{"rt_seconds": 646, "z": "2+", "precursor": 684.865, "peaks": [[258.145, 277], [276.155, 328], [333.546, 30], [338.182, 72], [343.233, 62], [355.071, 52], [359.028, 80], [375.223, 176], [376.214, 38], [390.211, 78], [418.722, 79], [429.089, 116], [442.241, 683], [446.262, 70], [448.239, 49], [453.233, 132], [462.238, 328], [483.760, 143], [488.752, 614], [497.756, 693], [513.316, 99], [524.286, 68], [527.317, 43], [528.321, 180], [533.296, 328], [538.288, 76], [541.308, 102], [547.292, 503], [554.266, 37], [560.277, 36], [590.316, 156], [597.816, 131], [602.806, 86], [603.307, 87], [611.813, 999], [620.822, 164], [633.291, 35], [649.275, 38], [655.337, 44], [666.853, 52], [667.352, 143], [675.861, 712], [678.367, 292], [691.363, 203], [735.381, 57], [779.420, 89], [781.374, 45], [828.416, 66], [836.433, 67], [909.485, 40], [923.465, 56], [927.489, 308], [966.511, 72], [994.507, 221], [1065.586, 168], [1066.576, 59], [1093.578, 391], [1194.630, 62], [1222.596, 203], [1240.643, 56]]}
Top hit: RGIDVHTGSAVEK - firm, 99%
Mods: none | Theoretical neutral mass: 1367.7157 Da | Share of listed intensity explained: 83% | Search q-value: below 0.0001 | Order not fixed by the main ion series: R1-D4
Fragment ions:
- y2-H2O, 258.15
- y2, 276.16
- internal VHT, 338.18
- y3, 375.22
- b7^2, 390.21
- b8^2, 418.72
- b4, 442.24
- y4, 446.26
- b9-H2O^2, 453.23
- b9^2, 462.24
- b10-H2O^2, 488.75
- b10^2, 497.76
- a5, 513.32
- b5-NH3, 524.29
- y5, 533.30
- b11-H2O^2, 538.29
- b5, 541.31
- b11^2, 547.29
- y6, 590.32
- y12-H2O^2, 597.82
- b12-H2O^2, 602.81
- b12-H2O^2 M+1, 603.31
- b12^2, 611.81
- prec-H2O^2, 675.86
- b6, 678.37
- y7, 691.36
- b7, 779.42
- y8, 828.42
- b8, 836.43
- y9-H2O, 909.49
- b9, 923.47
- y9, 927.49
- a10, 966.51
- b10, 994.51
- a11, 1065.59
- b11, 1093.58

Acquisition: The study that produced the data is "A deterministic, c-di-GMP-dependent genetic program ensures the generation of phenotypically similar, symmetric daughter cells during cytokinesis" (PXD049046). Taxon: Myxococcus xanthus. Digested with trypsin. Mass spectrometer: Orbitrap Exploris 480. Fragmentation method: HCD.